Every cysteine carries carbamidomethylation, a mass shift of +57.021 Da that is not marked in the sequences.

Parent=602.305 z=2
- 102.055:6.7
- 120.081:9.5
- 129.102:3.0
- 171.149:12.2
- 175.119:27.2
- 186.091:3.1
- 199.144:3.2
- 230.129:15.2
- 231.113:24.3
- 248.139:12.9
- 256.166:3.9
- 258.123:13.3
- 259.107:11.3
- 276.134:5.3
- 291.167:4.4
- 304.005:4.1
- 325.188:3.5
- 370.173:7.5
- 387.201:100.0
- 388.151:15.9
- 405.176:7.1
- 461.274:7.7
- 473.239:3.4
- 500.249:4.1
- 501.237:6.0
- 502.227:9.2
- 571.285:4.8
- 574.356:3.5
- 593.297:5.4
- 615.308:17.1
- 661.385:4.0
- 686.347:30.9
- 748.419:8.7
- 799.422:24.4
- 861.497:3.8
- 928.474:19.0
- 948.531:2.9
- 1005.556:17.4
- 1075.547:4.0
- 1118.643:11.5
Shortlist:
1. QFELALDPDR, 99%
PTMs: none | Calculated monoisotopic mass: 1202.5932 Da | Cleavages seen: 8 of 9 | Source protein: Phosphomethylpyrimidine synthase (thiC, A0AAI8MNZ5) | Location: 398-407 | Taxon: Helicobacter cinaedi | Precursor neutral mass: 1202.595 Da | Order not fixed by the main ion series: P8-D9
Peak identities: 175.119 = y1, 387.201 = y3, 502.227 = y4, 615.308 = y5, 686.347 = y6, 799.422 = y7, 928.474 = y8, 1075.547 = y9, 276.134 = b2, 405.176 = b3, 370.173 = y3-NH3, 258.123 = b2-H2O, 259.107 = b2-NH3, 388.151 = b3-NH3, 500.249 = b4-H2O, 501.237 = b4-NH3, 571.285 = b5-H2O, 248.139 = a2, 593.297 = p-H2O^2, 102.055 = immonium E, 120.081 = immonium F

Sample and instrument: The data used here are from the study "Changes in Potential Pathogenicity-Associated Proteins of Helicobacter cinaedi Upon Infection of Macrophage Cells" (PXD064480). Origin (species): Helicobacter cinaedi CCUG 18818 = ATCC BAA-847. Experimental condition: strain: ATCC BAA-847. Peptides were generated by digestion with trypsin. Acquisition was done on Q Exactive HF.